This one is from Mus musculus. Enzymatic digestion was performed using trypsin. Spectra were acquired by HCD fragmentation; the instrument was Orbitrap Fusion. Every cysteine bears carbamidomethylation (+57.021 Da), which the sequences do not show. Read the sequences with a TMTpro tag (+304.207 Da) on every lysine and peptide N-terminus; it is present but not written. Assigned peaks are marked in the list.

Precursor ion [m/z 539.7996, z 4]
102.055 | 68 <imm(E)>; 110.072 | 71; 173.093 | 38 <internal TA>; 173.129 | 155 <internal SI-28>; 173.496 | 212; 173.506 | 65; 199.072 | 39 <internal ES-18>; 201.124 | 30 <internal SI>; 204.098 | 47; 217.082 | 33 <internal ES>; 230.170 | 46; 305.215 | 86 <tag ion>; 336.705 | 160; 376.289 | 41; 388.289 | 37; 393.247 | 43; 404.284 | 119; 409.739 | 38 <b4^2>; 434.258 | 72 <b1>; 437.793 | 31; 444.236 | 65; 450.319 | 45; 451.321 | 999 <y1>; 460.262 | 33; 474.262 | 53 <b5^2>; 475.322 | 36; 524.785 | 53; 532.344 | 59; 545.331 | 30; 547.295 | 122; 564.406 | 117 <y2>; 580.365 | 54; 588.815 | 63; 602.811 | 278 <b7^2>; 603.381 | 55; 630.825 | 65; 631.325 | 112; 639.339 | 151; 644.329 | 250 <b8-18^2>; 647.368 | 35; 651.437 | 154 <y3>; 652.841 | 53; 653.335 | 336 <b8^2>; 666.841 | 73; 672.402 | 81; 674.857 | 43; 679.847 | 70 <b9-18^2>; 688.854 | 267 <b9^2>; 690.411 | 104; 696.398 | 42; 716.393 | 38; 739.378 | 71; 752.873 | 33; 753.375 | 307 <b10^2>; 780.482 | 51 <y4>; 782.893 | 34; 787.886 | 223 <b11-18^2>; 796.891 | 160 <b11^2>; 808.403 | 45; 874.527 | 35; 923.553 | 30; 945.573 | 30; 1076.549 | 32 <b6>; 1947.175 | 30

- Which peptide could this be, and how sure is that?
  ELRDEEQTAESIK
Estimated probability: 0.99

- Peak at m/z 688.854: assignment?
  m/z 688.854 is labelled b9^2, which refers to the first 9 residues (ELRDEEQTA), charge 2+.

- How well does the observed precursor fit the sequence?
  Taking 539.7977 as the calculated m/z, the error equals +3.5 ppm.